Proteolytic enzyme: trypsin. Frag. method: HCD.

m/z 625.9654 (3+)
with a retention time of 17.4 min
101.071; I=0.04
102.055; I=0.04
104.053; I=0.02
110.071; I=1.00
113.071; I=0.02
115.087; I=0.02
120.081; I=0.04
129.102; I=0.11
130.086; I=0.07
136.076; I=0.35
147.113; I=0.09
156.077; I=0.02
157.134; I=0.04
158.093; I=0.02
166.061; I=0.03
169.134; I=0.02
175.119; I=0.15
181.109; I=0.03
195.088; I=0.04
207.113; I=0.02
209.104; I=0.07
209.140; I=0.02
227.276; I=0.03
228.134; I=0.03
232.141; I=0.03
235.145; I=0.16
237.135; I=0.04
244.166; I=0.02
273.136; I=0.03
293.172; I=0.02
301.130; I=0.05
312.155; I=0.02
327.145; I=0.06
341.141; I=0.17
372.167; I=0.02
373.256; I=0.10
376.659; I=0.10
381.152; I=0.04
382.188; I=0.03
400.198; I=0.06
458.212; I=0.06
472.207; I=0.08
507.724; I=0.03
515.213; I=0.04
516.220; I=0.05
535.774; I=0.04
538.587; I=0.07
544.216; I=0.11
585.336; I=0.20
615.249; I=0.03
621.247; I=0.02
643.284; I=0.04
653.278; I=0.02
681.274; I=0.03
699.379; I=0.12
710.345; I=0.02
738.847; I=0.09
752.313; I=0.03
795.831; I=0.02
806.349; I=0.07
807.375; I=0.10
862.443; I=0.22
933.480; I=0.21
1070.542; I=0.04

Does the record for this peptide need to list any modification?
No, none to report.

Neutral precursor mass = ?
1874.874 Da, found by subtracting 1.00728 from the m/z and multiplying the difference by 3.

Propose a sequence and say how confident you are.
YVHGGEYHAYNPDVVR (confidence 0.99)

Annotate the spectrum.
175.119: y(1) +R, 373.256: y(3) +VV, 585.336: y(5) +PD, 293.172: y(5)++, 699.379: y(6) +N, 862.443: y(7) +Y, 933.480: y(8) +A, 1070.542: y(9) +H, 535.774: y(9)++, 738.847: y(13)++, 807.375: y(14)++ +H, 538.587: y(14)+++, 400.198: b(3) +YVH, 643.284: b(6) +GGE, 806.349: b(7) +Y, 472.207: b(8)++ +H, 507.724: b(9)++ +A, 752.313: b(13)++, 158.093: y(1)-NH3, 382.188: b(3)-H2O, 235.145: a(2), 181.109: int(HA-CO), 195.088: int(HG), 209.104: int(HA), 209.140: int(VH-CO), 237.135: int(VH), 273.136: int(YH-CO), 301.130: int(YH), 312.155: int(PDV), 372.167: int(YHA), 381.152: int(HGGE), 102.055: Imm-E, 110.071: Imm-H, 136.076: Imm-Y